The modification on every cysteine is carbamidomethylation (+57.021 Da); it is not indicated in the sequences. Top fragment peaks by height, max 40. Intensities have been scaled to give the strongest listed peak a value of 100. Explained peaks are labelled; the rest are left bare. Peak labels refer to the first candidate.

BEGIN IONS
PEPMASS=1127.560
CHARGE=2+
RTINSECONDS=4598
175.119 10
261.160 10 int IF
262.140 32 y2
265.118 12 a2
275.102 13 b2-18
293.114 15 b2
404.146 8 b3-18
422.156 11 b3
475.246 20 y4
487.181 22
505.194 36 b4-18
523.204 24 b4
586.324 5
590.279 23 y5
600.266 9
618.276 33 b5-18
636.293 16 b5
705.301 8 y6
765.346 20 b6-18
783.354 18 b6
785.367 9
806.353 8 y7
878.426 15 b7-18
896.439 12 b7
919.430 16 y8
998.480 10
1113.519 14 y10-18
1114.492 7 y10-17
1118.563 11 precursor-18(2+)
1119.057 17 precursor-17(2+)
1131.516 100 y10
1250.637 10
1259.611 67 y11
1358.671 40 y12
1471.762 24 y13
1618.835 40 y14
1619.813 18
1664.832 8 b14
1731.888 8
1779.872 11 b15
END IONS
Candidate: EYETIFLVKPDLTDDNVDK
Conf.: very strong, 99%
Elemental formula: C101H156N22O36
Calculated mass: 2253.1053 Da
Cleavages seen: 14 of 18
From protein: Small ribosomal subunit protein bS6 (rpsF, Q1D291)
Observed mass: 2253.105 Da
Residues whose order the peaks leave open: E1-Y2, P10-D11, N16-V17, D18-K19

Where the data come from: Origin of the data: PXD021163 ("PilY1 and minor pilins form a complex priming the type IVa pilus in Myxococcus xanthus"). Organism of origin: Myxococcus xanthus DK 1622. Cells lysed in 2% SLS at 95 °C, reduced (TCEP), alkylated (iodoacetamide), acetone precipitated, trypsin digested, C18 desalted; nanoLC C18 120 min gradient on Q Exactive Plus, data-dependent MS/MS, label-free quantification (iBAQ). Recorded for this sample: strain: DK1622 derivative. Digestion protease: trypsin.